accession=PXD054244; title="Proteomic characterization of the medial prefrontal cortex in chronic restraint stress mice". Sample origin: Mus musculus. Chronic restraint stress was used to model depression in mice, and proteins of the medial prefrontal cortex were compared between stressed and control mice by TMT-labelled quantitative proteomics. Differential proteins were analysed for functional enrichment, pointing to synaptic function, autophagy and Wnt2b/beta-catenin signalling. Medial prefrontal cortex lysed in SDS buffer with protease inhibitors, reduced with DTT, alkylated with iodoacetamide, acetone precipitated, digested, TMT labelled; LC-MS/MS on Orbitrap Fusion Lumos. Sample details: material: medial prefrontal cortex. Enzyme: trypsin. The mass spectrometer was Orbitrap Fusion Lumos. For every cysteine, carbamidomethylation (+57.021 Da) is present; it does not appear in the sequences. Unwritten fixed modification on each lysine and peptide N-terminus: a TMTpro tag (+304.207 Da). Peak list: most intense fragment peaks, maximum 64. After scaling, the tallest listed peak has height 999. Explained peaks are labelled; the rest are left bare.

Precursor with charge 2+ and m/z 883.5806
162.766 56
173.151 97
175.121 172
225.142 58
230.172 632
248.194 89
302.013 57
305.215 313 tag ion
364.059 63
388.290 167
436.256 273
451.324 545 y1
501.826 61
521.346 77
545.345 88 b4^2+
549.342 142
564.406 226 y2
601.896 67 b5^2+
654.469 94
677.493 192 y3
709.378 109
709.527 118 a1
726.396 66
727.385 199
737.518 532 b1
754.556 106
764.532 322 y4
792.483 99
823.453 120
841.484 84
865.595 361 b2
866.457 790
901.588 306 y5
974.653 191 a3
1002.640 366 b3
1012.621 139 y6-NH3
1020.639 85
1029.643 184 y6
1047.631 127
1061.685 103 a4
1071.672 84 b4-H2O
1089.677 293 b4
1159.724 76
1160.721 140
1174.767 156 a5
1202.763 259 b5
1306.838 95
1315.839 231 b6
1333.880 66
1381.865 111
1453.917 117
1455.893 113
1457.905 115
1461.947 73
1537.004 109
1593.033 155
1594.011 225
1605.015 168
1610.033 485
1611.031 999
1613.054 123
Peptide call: KQHSLLK
Confidence: confident
PTMs: only the fixed ones
Elemental formula: C62[13C]21H143N15[15N]6O19
Theoretical neutral mass: 1765.1396 Da
Precursor mass error: +4.0 ppm
Intensity explained: 42%
Backbone bonds with an ion: 6 of 6
From protein: Small ribosomal subunit protein uS19 (Rps15, P62843)
Taxon: Mus musculus
Measured neutral mass: 1765.147 Da